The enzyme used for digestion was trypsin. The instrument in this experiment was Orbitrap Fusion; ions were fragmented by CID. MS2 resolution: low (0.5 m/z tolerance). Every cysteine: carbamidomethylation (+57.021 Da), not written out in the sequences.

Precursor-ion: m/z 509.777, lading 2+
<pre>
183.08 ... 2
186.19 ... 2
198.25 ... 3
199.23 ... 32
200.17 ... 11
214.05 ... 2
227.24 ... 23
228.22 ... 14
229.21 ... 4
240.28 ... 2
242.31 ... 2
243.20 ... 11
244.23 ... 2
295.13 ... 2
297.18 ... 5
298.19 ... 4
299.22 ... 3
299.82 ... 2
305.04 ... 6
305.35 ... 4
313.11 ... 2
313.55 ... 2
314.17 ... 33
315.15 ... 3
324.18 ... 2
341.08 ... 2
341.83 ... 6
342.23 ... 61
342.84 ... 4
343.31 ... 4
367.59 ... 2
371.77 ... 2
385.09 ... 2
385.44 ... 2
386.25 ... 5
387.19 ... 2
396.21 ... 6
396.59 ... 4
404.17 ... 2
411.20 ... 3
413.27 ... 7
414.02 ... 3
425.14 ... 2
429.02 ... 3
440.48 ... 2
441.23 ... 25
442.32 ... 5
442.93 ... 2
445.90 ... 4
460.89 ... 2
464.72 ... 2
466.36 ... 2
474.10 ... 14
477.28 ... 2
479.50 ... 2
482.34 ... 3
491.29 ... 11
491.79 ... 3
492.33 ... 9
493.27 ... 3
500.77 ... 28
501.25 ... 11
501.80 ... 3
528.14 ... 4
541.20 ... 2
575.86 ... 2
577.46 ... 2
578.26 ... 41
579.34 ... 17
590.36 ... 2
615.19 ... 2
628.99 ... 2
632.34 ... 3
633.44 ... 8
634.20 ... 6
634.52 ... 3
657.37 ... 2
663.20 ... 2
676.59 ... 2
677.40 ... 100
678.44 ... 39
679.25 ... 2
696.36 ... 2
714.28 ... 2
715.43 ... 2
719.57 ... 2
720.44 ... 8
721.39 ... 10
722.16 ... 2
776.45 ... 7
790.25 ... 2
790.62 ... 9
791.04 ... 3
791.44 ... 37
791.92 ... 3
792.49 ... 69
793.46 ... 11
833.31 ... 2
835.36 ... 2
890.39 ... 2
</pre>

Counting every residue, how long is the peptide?
12 residues.

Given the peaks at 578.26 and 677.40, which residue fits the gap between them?
Observed difference: 99.14. Matching residue: valine (V). Residue mass: 99.07.

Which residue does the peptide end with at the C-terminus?
The residue is lysine (K).

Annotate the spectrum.
404.17: y4
491.29: y5 +S
578.26: y6 +S
677.40: y7 +V
776.45: y8 +V
186.19: b3 +AGG
243.20: b4 +G
342.23: b5 +V
441.23: b6 +V
714.28: b9 +SSV
386.25: y4-H2O
324.18: b5-H2O
314.17: a5
413.27: a6
500.77: parent-H2O^2
442.32: b6+i
579.34: y6+i
678.44: y7+i

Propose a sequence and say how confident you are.
AGGGVVSSVSAK (prob. 99%)